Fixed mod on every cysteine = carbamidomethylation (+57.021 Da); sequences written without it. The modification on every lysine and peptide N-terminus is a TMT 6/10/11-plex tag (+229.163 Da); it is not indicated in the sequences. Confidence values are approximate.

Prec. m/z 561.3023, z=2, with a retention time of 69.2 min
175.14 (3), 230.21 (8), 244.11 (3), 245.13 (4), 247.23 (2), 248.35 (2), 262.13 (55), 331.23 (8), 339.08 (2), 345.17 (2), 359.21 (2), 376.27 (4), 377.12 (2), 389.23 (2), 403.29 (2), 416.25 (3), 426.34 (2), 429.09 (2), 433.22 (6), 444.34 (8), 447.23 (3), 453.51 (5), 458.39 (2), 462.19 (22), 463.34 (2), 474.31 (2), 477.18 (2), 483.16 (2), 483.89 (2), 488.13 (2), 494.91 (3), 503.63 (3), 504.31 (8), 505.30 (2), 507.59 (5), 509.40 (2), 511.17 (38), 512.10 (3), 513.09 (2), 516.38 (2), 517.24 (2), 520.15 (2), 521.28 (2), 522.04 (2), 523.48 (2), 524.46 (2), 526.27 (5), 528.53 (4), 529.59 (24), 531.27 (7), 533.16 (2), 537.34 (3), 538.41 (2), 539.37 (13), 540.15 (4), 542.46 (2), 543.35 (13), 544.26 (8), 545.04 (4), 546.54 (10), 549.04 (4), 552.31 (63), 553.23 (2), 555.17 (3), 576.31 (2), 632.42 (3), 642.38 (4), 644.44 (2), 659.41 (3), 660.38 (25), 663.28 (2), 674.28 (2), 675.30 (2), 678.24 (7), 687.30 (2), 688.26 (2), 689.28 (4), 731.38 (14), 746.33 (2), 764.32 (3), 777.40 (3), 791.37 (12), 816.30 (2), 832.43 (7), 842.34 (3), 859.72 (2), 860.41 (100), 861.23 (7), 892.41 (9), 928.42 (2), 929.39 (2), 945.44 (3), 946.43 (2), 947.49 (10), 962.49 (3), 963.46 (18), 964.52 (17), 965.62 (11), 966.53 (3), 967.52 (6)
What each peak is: y_1 (175.14) | y_2-H2O (244.11) | y_2-NH3 (245.13) | y_2 (262.13) | b_1 (331.23) | a_2 (416.25) | b_2-H2O (426.34) | b_2 (444.34) | y_4 (462.19) | y_4 iso1 (463.34) | b_3 (531.27) | precursor-H2O²⁺ (552.31) | b_4-H2O (642.38) | b_4 (660.38) | y_6 (678.24) | b_5 (731.38) | y_7 (791.37) | a_6 (832.43) | b_6-H2O (842.34) | b_6 (860.41) | b_6 iso1 (861.23) | b_7-H2O (929.39) | b_7 (947.49)
Suggested sequence: TISEAESR
Reliability: 99%
PTMs: only the fixed ones
Elemental formula: C43[13C]4H81N12[15N]O18
Calculated mass: 1120.5927 Da
Error: -2.4 ppm
Share of listed intensity explained: 52%
Precursor neutral mass: 1120.590 Da

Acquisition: Sample from Rattus norvegicus. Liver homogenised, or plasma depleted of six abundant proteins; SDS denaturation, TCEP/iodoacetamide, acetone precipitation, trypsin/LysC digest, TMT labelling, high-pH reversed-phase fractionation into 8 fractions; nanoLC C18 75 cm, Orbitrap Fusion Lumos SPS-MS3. Experimental condition: strain: Han Wistar (RjHan:WI); time: 12 weeks on diet; diet: CDAA and CSAA animals mixed in one TMT plex. Proteolysis: trypsin. Instrument: Orbitrap Fusion Lumos (fragmentation by CID). Fragments were measured at unit resolution, so match them within 0.5 m/z.